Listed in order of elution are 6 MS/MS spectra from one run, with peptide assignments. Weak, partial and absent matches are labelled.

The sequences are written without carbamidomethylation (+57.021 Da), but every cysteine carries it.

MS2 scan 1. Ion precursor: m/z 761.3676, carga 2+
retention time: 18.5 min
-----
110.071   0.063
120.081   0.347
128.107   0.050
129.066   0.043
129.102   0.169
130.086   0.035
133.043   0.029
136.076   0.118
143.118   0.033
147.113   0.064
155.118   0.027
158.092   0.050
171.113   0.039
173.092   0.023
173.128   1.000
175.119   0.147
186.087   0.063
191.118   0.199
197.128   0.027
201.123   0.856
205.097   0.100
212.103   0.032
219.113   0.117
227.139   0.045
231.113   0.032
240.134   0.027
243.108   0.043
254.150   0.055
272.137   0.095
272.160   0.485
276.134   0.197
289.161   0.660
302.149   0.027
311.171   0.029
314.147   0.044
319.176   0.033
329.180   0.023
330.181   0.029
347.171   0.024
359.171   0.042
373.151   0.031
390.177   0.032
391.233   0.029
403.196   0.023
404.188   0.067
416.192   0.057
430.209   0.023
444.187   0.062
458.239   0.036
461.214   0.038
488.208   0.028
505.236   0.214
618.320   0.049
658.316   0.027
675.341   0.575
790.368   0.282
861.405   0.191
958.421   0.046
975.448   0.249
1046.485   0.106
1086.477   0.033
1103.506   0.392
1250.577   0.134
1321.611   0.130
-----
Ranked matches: none found

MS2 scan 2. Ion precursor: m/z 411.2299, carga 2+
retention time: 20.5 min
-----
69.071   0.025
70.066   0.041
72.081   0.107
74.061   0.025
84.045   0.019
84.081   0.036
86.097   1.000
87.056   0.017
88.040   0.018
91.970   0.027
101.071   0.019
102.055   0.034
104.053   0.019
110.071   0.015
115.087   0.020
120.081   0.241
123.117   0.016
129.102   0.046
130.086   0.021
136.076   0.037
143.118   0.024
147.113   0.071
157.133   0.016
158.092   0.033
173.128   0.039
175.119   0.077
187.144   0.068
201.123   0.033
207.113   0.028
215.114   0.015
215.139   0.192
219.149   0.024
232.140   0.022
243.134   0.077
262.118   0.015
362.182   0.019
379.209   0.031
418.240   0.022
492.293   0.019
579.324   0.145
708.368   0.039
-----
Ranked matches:
1. IESLFGR	0.95
Mass error: +1.1 ppm
Fragment assignments: immonium E-H2O (84.045) | immonium L/I (86.097) | immonium E (102.055) | immonium F (120.081) | y(1)-NH3 (158.092) | int. SL-CO (173.128) | y(1) (175.119) | int. SL (201.123) | y(2)-NH3 (215.114) | a(2) (215.139) | y(2) (232.140) | b(2) (243.134) | y(3)-NH3 (362.182) | y(3) (379.209) | y(4) (492.293) | y(5) (579.324) | y(6) (708.368)

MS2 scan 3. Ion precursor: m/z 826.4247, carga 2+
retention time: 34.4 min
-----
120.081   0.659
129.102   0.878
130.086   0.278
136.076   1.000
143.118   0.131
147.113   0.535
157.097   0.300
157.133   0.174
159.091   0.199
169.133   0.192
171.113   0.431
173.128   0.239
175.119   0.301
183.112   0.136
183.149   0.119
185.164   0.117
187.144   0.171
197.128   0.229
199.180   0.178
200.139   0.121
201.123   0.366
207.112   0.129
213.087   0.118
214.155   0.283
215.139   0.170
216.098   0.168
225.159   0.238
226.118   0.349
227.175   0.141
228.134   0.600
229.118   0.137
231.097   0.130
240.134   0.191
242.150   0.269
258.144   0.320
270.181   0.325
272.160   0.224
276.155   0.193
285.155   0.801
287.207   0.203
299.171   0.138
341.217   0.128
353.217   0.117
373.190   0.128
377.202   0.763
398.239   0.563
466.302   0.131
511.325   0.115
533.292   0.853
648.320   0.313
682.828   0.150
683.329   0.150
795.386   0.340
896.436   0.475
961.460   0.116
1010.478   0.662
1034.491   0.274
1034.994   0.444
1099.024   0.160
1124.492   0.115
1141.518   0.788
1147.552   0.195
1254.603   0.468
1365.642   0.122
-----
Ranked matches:
1. GIGGIIMIDFIDMEK	0.95
Mass error: -0.8 ppm
Fragment assignments: immonium F (120.081) | y(1)-H2O (129.102) | y(1)-NH3 (130.086) | a(2) (143.118) | y(1) (147.113) | b(2) (171.113) | a(3) (200.139) | b(3) (228.134) | y(2)-H2O (258.144) | y(2) (276.155) | b(4) (285.155) | int. IGGI (341.217) | b(5) (398.239) | b(6) (511.325) | y(8) (1010.478) | y(9)-NH3 (1124.492) | y(9) (1141.518) | y(10) (1254.603)

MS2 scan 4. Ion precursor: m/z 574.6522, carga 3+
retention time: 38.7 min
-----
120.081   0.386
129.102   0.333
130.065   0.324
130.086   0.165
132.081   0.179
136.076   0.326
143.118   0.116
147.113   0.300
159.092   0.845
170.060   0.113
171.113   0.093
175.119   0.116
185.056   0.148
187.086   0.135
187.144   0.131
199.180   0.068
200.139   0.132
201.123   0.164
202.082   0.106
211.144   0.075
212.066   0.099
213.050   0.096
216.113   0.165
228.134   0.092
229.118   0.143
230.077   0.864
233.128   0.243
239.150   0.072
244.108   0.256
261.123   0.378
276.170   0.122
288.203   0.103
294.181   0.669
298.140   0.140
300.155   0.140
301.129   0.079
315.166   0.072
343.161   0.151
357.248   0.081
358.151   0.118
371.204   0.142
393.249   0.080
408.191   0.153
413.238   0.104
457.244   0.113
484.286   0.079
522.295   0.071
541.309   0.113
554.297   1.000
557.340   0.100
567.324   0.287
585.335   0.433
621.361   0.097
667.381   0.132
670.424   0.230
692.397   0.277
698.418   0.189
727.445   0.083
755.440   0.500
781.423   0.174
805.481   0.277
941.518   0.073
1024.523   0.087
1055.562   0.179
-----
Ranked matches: no confident match

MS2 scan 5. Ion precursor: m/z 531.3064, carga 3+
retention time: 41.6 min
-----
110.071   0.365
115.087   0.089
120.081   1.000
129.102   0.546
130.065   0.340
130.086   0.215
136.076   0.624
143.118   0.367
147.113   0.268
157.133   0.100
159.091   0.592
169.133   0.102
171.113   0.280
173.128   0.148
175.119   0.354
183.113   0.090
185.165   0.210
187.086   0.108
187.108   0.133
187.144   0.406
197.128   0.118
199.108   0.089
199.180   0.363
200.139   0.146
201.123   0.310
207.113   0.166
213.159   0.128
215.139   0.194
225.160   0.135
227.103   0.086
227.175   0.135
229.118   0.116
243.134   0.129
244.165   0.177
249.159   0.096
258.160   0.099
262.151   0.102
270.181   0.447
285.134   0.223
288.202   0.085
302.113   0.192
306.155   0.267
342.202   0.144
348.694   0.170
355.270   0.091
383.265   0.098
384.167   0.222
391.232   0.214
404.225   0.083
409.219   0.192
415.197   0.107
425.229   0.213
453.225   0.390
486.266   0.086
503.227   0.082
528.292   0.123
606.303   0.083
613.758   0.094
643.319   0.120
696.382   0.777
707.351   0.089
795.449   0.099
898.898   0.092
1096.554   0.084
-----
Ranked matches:
1. IGVILDWVPAHFPK	0.99
Mass error: +3.2 ppm
Fragment assignments: immonium H (110.071) | immonium F (120.081) | y(1)-H2O (129.102) | y(1)-NH3 (130.086) | a(2) (143.118) | y(1) (147.113) | immonium W (159.091) | b(2) (171.113) | y(2) (244.165) | b(3) (270.181) | int. PAH (306.155) | int. ILD (342.202) | y(6)^2 (348.694) | a(4) (355.270) | b(4) (383.265) | y(3) (391.232) | int. LDW (415.197) | int. PAHF (453.225) | y(4) (528.292) | y(6) (696.382) | y(7) (795.449) | y(9) (1096.554)

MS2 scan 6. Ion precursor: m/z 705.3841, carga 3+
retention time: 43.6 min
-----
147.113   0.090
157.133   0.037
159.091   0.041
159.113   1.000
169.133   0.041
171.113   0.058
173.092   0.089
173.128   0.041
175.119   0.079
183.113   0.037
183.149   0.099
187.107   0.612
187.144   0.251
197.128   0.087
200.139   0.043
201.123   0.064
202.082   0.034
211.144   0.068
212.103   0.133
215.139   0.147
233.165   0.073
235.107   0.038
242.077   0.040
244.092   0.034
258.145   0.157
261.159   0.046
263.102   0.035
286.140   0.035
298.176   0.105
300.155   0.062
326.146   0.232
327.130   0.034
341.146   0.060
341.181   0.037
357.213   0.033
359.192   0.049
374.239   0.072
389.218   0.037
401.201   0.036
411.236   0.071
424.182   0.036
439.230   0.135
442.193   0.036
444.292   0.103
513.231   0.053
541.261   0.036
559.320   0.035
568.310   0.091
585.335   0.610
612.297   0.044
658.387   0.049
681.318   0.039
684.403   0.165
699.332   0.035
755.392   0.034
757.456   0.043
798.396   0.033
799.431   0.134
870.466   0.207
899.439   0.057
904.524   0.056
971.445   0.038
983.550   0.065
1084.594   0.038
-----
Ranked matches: not identified

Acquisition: Peptides were generated by digestion with trypsin. The instrument was Q Exactive, and the fragmentation method was HCD.